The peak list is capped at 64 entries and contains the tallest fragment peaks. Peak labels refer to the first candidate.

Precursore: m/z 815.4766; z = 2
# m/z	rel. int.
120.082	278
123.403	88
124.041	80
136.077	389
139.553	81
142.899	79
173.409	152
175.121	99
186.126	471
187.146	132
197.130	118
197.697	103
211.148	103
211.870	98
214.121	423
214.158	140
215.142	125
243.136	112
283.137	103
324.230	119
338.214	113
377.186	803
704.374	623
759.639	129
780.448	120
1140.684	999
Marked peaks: y6 704.37 | y10 1140.68 | b2 +NV 214.12 | b3 +Y 377.19 | a2 186.13 | internal-LPL 324.23 | Y immonium 136.08
Interpretation: NVYLPLLIPESLMK
Certainty: very likely, 90%
Calculated mass: 1628.9212 Da | Error: +10.7 ppm | Intensity explained: 63% | Cleavages seen: 4 of 13 | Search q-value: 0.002 | Residues whose order the peaks leave open: N1-V2, P5-I8, P9-K14

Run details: The digesting enzyme was trypsin. Setup: Orbitrap Fusion, HCD.